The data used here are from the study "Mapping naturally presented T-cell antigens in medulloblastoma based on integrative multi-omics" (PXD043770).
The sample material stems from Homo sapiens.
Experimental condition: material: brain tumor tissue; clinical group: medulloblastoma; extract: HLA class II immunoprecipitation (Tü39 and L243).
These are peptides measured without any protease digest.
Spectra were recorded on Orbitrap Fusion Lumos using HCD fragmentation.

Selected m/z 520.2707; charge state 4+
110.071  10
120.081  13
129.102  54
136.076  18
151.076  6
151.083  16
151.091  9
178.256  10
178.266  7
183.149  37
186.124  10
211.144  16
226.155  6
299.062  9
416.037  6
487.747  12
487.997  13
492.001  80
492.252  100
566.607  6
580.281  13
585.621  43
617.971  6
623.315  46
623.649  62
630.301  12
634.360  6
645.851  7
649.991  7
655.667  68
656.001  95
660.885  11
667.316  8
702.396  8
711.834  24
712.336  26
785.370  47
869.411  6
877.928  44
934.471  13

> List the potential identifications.
#1 IPLGKFYNNRAHSNYRAG (very high)

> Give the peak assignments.
imm. H (110.071), imm. F (120.081), imm. Y (136.076), a2 (183.149), int(GK) (186.124), b2 (211.144), y17(4+) (492.001), y17(4+)+i (492.252), y14(3+) (566.607), y5 (580.281), y15(3+) (585.621), y16(3+) (623.315), y16(3+)+i (623.649), y11(2+) (630.301), y17(3+) (655.667), y17(3+)+i (656.001), y6 (667.316), y12(2+) (711.834), y12(2+)+i (712.336), y13(2+) (785.370), y15-17(2+) (869.411), y15(2+) (877.928), y16(2+) (934.471)